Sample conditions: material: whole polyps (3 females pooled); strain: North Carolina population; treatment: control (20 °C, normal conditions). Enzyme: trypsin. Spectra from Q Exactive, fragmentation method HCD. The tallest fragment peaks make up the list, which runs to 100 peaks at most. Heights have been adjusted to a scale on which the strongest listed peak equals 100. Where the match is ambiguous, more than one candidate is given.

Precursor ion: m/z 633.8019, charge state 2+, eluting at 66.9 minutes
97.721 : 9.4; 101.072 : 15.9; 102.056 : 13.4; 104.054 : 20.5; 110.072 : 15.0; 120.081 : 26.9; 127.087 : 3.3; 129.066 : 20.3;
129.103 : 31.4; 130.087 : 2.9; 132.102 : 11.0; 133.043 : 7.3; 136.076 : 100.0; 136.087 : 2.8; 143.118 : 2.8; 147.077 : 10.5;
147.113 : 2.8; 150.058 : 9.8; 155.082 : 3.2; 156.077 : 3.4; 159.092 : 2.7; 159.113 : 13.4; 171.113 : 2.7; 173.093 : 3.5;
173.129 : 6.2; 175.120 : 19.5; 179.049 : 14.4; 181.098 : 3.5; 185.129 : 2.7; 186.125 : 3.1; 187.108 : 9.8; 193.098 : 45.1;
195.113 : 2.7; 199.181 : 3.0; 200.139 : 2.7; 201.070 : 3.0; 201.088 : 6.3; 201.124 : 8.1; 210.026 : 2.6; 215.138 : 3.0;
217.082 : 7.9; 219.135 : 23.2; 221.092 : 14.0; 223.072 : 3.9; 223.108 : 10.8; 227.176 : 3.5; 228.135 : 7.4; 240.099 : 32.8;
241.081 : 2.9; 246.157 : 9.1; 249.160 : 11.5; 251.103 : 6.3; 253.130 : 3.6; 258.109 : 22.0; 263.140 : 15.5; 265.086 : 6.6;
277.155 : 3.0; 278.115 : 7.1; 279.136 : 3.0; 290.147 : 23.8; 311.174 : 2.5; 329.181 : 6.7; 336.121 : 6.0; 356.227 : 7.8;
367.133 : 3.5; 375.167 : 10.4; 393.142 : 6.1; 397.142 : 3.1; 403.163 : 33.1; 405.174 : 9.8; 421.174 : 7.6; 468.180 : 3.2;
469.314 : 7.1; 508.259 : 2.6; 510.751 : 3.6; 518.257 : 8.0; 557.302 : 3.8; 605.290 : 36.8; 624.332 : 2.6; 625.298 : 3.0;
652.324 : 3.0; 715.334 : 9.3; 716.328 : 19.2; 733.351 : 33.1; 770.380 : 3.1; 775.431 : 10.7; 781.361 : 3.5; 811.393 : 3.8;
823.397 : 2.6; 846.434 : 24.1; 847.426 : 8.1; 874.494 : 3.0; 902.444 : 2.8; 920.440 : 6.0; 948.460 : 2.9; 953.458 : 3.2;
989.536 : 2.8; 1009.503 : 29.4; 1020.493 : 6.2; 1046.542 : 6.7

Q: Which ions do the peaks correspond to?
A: {"imm Q": 101.07, "a1": 102.06, "imm Y": 136.08, "internal-SI-CO": 173.13, "y1": 175.12, "internal-SI": 201.12, "b2-H2O": 240.10, "b2-NH3": 241.08, "internal-YL-CO": 249.16, "b2": 258.11, "internal-YL": 277.16, "y2": 290.15, "internal-LQS-H2O": 311.17, "internal-LQS": 329.18, "b3-H2O": 403.16, "y3": 405.17, "b3": 421.17, "y4": 518.26, "y5": 605.29, "precursor-NH3 2+": 625.30, "y6-H2O": 715.33, "y6-NH3": 716.33, "y6": 733.35, "y7": 846.43, "y8": 1009.50}

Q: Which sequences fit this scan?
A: EQYLQSIDDR
Reliability: probable

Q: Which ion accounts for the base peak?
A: m/z 136.076 is imm Y: the immonium ion of tyrosine.

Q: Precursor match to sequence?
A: Computed m/z 633.8017, giving +0.4 ppm error.

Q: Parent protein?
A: Succinate dehydrogenase [ubiquinone] iron-sulfur subunit, mitochondrial (NEMVEDRAFT_v1g181975, A7RU24), residues 169 to 178.

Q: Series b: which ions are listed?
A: b2 and b3.